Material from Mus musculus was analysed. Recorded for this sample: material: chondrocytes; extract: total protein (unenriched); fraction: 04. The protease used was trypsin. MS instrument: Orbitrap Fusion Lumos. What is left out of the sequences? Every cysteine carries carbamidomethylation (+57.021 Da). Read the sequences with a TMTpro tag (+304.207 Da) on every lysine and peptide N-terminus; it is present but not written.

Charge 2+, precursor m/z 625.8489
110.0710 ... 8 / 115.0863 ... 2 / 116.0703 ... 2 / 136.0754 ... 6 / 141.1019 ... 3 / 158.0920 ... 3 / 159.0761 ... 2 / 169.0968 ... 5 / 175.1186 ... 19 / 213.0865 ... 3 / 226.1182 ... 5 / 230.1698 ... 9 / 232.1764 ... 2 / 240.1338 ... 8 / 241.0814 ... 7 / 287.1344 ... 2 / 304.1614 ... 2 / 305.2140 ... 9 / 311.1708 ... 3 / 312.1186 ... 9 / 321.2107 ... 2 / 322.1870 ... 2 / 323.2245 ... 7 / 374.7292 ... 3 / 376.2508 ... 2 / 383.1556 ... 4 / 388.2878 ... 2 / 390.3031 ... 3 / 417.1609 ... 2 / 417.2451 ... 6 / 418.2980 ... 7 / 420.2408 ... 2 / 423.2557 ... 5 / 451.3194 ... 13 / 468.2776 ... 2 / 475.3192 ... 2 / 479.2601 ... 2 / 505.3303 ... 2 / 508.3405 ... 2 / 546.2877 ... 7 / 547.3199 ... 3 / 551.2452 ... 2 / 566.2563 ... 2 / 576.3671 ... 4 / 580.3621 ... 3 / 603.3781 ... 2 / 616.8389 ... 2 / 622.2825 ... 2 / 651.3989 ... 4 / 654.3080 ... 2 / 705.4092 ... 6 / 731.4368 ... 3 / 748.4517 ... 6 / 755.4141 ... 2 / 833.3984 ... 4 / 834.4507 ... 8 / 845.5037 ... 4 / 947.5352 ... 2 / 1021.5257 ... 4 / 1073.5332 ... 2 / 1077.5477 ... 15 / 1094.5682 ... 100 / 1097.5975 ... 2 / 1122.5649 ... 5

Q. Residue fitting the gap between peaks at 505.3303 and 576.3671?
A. Difference 71.0368, in line with alanine (A) (residue mass 71.0371).

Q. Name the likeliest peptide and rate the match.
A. LSAEELER [99%]

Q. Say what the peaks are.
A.
ion	m/z
y(1)-NH3	158.0920
y(1)	175.1186
y(2)-NH3	287.1344
y(2)	304.1614
cleaved tag	305.2140
a(1)	390.3031
SAEE internal	417.1609
y(3)	417.2451
b(1)	418.2980
b(2)	505.3303
y(4)	546.2877
b(3)	576.3671
p-H2O 2+	616.8389
b(4)	705.4092
y(7)	833.3984
b(5)	834.4507
b(6)	947.5352

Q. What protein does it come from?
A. Pre-mRNA-splicing factor CWC25 homolog (Cwc25, Q9DBF7), residues 327 to 334.

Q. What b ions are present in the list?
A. b1, b2, b3, b4, b5 and b6.